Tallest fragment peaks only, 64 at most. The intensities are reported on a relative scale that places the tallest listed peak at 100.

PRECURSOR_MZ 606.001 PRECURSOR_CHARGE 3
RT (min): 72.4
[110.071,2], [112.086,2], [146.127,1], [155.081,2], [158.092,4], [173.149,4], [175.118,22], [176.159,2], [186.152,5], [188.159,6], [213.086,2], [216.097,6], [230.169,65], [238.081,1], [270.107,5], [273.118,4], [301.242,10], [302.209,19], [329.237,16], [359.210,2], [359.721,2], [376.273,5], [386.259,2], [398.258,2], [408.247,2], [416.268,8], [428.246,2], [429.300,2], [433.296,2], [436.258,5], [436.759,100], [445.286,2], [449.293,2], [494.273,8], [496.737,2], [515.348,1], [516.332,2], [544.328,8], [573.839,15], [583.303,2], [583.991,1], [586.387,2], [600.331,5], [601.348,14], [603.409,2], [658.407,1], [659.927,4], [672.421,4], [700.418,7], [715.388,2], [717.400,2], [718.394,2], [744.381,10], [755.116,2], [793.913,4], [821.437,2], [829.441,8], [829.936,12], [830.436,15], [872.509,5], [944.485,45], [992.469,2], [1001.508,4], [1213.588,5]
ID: [+229.1629]-VSQGVEDGPDAK[+229.1629]R
How sure: 0.99
Modified residues: a TMT 6/10/11-plex tag on the N-terminus and a TMT 6/10/11-plex tag on K12 | Elemental formula: C71[13C]8H132N20[15N]2O26 | Theoretical neutral mass: 1814.9892 Da | Share of listed intensity explained: 77% | Neutral mass: 1814.981 Da
Fragment matches: y1 = 175.118 | y3 = 603.409 | y3++ = 302.209 | y4++ = 359.721 | y5++ = 408.247 | y6 = 872.509 | y6++ = 436.759 | y7++ = 494.273 | y12++ = 744.381 | b1 = 329.237 | b2 = 416.268 | b3 = 544.328 | b4 = 601.348 | b5 = 700.418 | b7 = 944.485 | b8 = 1001.508 | b10 = 1213.588 | b12++ = 821.437 | y1-NH3 = 158.092 | y2-NH3 = 515.348 | y3-NH3 = 586.387 | y6-NH3++ = 428.246 | b2-H2O = 398.258 | a1 = 301.242 | a3 = 516.332 | a5 = 672.421 | precursor-NH3+++ = 600.331 | int. GP = 155.081 | int. PD = 213.086 | int. SQ = 216.097 | int. DGP = 270.107 | int. SQG = 273.118 | int. AK[+229.1629] = 429.300 | Imm-R-NH3 = 112.086 | intact tag = 230.169

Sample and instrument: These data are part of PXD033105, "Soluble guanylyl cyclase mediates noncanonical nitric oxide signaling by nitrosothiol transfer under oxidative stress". Species listed for the study: Mus musculus and Rattus norvegicus. Digest: trypsin. The spectra were recorded on Q Exactive HF.